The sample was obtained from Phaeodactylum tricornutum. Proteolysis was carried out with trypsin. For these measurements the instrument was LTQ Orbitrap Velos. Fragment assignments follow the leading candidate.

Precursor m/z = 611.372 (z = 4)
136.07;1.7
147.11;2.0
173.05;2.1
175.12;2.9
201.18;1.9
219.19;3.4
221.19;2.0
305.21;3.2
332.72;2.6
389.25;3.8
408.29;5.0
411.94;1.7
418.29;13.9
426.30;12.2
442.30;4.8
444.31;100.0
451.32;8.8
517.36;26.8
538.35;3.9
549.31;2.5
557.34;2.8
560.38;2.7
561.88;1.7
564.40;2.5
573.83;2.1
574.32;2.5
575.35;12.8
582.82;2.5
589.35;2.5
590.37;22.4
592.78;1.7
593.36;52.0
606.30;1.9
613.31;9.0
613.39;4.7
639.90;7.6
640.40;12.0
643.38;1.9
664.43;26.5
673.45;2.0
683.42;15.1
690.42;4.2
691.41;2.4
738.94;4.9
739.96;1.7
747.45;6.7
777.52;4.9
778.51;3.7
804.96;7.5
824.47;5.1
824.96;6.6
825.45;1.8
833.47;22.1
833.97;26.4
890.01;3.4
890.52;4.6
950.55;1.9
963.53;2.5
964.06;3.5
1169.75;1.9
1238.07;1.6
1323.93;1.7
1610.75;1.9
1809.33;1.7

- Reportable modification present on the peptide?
  Yes, it carries an iTRAQ 8-plex tag on the N-terminus and an iTRAQ 8-plex tag on K11.

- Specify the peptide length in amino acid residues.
  Its length is 17 residues.

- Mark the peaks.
  517.36 b2 | 664.43 b3 | 833.97 y13^2 13C | 590.37 y8^2 | 833.47 y13^2 | 683.42 y10^2 | 418.29 b1 | 639.90 y9^2 | 804.96 y12^2 | 747.45 y11^2 | 824.96 y13-NH3^2 | 824.47 y13-H2O^2 | 777.52 b4 | 738.94 y11-NH3^2 | 890.52 y14^2 13C | 690.42 y6 | 389.25 y3 | 890.01 y14^2 | 175.12 y1 | 963.53 y15^2

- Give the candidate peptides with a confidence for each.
  (itraq8)-LVFLGDQSVGK(itraq8)TSIITR
P(correct): 0.99